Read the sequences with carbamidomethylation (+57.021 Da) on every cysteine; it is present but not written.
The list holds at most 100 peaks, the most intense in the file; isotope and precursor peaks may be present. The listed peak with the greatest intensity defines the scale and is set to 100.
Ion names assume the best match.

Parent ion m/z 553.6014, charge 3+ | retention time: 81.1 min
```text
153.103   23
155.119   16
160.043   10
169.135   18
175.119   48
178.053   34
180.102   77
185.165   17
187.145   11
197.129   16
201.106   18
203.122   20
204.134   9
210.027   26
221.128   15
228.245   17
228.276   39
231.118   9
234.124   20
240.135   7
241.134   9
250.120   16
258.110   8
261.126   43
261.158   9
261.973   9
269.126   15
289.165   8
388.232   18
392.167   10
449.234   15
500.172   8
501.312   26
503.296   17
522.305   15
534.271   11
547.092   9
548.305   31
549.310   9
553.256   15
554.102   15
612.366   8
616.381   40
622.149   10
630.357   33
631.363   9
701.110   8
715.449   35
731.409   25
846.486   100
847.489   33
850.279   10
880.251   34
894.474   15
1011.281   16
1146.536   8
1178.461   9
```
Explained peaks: 175.119 y1 +R, 289.165 y2 +N, 388.232 y3 +V, 501.312 y4 +L, 630.357 y5 +E, 731.409 y6 +T, 894.474 y7 +Y, 231.118 b2 +VM, 203.122 a2, 631.363 y5 M+1
What it could be: {"VMNYEQYTELVNR": "99%"}
Monoisotopic mass: 1657.7770 Da | Explained intensity: 18% | From protein: Vitellogenin (DBV15_01195, A0A4S2JB42) | Precursor neutral mass: 1657.782 Da | Residues the ladder does not order: V1-M2, N3-Q6
Looks chimeric with: LM(ox)MVITLNR, 2+, precursor 553.81. Ions: 261.126 b2, 392.167 b3, 503.296 y4, 616.381 y5, 715.449 y6, 846.486 y7

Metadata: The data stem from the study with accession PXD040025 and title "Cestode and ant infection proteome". Origin (species): Temnothorax nylanderi. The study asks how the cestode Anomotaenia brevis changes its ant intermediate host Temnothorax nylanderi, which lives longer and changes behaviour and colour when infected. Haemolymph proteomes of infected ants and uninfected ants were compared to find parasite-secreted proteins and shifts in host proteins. The protease used was trypsin. Instrument: Q Exactive HF; fragmentation: HCD.